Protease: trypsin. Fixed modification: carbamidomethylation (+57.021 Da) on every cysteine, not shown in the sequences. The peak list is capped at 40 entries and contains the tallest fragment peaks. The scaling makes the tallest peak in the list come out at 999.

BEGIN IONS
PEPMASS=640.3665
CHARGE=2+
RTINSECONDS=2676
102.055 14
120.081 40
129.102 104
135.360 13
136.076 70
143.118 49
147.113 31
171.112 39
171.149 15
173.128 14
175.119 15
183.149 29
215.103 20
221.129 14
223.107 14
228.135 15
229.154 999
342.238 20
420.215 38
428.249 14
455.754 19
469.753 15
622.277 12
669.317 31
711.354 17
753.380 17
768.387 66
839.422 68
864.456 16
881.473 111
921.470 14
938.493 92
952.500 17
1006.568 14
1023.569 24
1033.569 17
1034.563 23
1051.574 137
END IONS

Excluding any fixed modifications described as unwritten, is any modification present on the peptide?
No reportable modification.

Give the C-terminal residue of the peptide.
That is leucine or isoleucine (L/I).

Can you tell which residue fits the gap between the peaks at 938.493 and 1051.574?
The two peaks differ by 113.081; this matches leucine or isoleucine (L/I), residue mass 113.084.

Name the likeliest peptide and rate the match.
AVKEGPEQVIPI
Match confidence: very strong, 99%
Other possibilities: none close

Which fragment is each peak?
102.055 imm E, 143.118 a2, 171.112 b2, 228.135 internal QV, 229.154 y2, 342.238 y3, 420.215 b8++, 428.249 b4, 469.753 b9++, 839.422 b8, 921.470 b9-NH3, 938.493 b9, 1033.569 b10-H2O, 1051.574 b10

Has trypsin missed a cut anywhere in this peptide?
The sequence shows 1: after K3.